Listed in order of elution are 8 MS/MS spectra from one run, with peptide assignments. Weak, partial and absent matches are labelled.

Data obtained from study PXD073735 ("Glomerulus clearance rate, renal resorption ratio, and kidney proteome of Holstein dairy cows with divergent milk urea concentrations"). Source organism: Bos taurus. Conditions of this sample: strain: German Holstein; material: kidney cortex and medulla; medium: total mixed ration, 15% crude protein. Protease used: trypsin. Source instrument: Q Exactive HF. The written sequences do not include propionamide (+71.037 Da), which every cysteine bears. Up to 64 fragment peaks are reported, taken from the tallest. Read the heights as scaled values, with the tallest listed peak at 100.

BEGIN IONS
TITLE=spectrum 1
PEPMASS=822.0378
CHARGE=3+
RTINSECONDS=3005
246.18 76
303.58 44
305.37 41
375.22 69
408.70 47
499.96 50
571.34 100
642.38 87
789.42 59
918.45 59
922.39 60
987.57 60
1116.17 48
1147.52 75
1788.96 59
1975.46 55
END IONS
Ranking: no reliable match

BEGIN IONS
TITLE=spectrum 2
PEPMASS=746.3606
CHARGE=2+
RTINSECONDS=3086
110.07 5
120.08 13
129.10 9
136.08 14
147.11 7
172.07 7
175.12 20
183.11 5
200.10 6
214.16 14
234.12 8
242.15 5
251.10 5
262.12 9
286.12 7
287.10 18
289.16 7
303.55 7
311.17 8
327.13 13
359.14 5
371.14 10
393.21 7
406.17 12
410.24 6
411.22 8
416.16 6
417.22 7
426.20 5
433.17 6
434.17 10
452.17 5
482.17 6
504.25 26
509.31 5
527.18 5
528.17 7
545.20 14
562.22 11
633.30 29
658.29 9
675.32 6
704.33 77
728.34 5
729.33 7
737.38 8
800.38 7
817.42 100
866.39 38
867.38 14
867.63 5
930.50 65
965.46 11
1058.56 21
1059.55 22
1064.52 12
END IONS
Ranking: {"GNN(deam)FQILAESQNR": "90%", "GN(deam)NFQILAESQNR": "10%"}
These differ only in where the modification sits.
Peak identities, assuming the first:
ion	m/z
F immonium	120.08
b2+	172.07
y1+	175.12
internal QI-CO	214.16
internal QI	242.15
b3+	287.10
y2+	289.16
a4+	406.17
b4-H2O+	416.16
y3+	417.22
b4+	434.17
y4+	504.25
b5-NH3+	545.20
b5+	562.22
y5+	633.30
b6-NH3+	658.29
y6+	704.33
y7-NH3+	800.38
y7+	817.42
y8+	930.50
y9+	1058.56

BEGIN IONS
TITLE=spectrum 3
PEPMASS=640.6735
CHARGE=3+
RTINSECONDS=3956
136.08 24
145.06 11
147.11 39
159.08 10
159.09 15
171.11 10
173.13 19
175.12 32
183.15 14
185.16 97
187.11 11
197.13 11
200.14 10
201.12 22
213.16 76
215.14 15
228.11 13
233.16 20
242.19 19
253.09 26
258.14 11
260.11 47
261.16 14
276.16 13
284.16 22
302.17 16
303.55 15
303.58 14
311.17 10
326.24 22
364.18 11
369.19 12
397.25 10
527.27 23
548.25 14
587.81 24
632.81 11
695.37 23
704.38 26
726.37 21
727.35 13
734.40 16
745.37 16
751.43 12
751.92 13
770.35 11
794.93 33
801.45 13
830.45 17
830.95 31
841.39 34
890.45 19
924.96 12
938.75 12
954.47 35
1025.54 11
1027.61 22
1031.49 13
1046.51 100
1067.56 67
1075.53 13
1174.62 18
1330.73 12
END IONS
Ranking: {"AGMASITLKPNMSLDLEK at M+1": "90%"}
Peak identities:
ion	m/z
y1+	147.11
y2-H2O+	258.14
b3+	260.11
y2+	276.16
internal SIT-H2O	284.16
internal SIT	302.17
y10++	587.81
y6+	704.38
y13++	751.43
y14++	794.93
y15++	830.45
y15++ M+1	830.95
y9+	1046.51
b11-NH3+	1067.56
y10+	1174.62

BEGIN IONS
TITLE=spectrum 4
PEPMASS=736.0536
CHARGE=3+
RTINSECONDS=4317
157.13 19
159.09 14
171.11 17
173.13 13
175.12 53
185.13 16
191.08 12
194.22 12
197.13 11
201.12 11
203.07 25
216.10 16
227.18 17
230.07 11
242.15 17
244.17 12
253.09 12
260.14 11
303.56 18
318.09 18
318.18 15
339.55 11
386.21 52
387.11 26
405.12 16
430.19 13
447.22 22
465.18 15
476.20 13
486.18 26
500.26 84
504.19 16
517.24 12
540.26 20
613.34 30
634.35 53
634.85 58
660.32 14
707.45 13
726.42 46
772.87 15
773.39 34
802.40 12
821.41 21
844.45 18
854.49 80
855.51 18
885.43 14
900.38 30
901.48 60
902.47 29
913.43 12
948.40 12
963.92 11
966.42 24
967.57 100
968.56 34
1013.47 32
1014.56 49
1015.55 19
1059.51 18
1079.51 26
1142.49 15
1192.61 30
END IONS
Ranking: {"GHLDNISNN(deam)LLIGAINVENGK": "35%", "GHLDNISN(deam)NLLIGAINVENGK": "30%", "GHLDN(deam)ISNNLLIGAINVENGK": "25%"}
These differ only in where the modification sits.
Peak identities, assuming the first:
ion	m/z
y3+	318.18
y4-NH3+	430.19
y4+	447.22
b10++	540.26
y6+	660.32
y8+	844.45
y9+	901.48
b9-H2O+	948.40
b9+	966.42
y10+	1014.56
b10+	1079.51
b11+	1192.61

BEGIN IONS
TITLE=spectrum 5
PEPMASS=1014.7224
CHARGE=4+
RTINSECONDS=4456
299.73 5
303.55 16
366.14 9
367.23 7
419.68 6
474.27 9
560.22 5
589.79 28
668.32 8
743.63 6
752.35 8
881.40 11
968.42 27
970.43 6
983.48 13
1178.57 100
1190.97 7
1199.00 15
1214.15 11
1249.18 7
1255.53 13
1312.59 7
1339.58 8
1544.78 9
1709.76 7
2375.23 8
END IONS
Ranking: {"SDGKQEPAAVEEAGPAEANEDDADIPAVVPLSEYDAVER at M+2": "90%"}
Peak identities:
ion	m/z
internal PAVV	367.23
y4+	474.27
y10++	589.79
y6+	752.35
y7+	881.40
y8+	968.42
b10+	983.48
y10+	1178.57
b24++	1199.00
b25++	1255.53
b13+	1312.59
b27++	1339.58
y14+	1544.78

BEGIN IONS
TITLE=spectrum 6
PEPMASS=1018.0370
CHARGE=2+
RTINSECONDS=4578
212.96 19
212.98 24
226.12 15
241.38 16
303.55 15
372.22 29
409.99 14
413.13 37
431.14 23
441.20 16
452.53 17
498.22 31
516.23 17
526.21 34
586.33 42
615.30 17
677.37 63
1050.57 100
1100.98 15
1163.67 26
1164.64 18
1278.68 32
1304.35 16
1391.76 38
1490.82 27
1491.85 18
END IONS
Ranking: {"EEDGIVLDLPLYPAHPQK at M+1": "90%"}
Peak identities:
ion	m/z
internal PQ	226.12
y3+	372.22
b4-H2O+	413.13
b4+	431.14
b5-H2O+	526.21
y6+	677.37
y9+	1050.57
y11+	1278.68
y12+	1391.76
y13+	1490.82

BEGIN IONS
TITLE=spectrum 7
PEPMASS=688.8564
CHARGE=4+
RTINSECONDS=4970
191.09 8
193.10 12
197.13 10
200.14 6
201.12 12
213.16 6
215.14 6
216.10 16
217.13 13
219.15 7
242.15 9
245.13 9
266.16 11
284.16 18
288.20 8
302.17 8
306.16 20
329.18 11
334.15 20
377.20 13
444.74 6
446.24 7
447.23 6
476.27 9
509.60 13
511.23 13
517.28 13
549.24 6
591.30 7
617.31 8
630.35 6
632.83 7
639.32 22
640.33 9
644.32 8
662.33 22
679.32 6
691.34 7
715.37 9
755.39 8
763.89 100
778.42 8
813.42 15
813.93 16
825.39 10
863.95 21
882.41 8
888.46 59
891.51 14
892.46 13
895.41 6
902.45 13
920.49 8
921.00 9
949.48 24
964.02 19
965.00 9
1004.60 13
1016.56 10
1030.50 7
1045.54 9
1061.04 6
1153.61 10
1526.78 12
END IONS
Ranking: {"FWTNLYSLTVPFEHKPSIDVTEK at M+1": "99%"}
Peak identities:
ion	m/z
internal VP	197.13
internal SL	201.12
internal LT	215.14
internal TN	216.10
internal PF-CO	217.13
internal PF	245.13
internal HK	266.16
internal SLT-H2O	284.16
internal SLT	302.17
a2+	306.16
internal TNL	329.18
b2+	334.15
y3+	377.20
y8++	444.74
y4+	476.27
y13+++	509.60
internal PFEH	511.23
b4+	549.24
y5+	591.30
y11-H2O++	632.83
internal PFEHK	639.32
b5-H2O+	644.32
b5+	662.33
y12++	715.37
y13-NH3++	755.39
y13++	763.89
y14++	813.42
b6+	825.39
y15++	863.95
y8+	888.46
b7-NH3+	895.41
y16++	920.49
y17++	964.02
y9+	1016.56
y18++	1045.54
y10+	1153.61
y13+	1526.78

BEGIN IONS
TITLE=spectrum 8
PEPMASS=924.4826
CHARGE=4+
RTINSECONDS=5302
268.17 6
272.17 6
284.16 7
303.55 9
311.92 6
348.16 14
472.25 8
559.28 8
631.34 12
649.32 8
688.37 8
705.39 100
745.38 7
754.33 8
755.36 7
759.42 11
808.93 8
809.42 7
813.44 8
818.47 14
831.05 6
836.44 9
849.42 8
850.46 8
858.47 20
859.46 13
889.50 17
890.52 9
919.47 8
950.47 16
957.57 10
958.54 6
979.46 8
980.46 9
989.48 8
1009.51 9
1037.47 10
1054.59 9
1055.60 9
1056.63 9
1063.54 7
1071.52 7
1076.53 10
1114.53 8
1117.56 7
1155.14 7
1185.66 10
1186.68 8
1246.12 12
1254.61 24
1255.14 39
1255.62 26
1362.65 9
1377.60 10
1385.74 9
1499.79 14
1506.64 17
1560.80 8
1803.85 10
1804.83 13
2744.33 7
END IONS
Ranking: {"AAVFELGGILTLPSATSFWDRAEEELALPGGFLSK at M+2": "90%"}
Peak identities:
ion	m/z
internal PGGFL	472.25
internal PGGFLS	559.28
b6+	631.34
b7+	688.37
y7+	705.39
b8+	745.38
y15++	808.93
y8+	818.47
b9+	858.47
y9+	889.50
precursor-H2O++++	919.47
y17-H2O++	950.47
b11-H2O+	1054.59
b11-H2O+ M+1	1055.60
y19++	1076.53
b12+	1185.66
y23-NH3++	1246.12
y23++	1254.61